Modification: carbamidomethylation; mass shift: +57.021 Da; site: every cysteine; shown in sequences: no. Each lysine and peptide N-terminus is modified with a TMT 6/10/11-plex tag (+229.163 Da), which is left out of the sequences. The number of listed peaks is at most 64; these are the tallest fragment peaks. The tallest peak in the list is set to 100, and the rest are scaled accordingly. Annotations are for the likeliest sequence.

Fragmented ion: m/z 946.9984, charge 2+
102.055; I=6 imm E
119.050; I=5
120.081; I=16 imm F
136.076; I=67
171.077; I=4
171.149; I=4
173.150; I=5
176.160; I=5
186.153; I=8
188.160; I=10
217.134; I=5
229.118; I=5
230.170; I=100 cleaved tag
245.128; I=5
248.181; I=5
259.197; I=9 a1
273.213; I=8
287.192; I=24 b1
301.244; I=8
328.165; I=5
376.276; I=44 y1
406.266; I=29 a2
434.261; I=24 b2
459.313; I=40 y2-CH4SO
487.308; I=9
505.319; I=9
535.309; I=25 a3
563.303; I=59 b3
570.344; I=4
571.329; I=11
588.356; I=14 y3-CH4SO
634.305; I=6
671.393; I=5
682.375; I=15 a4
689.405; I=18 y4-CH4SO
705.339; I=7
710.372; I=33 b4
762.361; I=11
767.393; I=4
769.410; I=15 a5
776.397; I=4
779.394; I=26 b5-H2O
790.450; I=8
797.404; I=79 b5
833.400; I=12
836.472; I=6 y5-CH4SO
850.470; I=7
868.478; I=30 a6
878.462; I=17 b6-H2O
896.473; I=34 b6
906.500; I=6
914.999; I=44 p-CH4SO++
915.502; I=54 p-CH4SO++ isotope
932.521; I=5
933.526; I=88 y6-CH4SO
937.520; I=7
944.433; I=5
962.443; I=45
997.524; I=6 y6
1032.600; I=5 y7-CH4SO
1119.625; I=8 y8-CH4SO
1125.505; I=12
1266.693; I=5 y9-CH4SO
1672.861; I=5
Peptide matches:
1. GFEFSVPFTEM(+15.99)K	80%
2. GFEFSVPFTM(+15.99)EK	20%

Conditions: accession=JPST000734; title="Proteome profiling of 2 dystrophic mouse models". The sample under study is from Mus musculus. Experimental condition: strain: C57BL/6 background; material: tibialis anterior muscle; health: mixed: healthy and Duchenne muscular dystrophy models; multiplexed genotypes: wild type, mdx, mdx52 (3 mice each); fraction: IEF fraction 48. Proteolytic enzyme: trypsin. Instrument and fragmentation method: Q Exactive, HCD.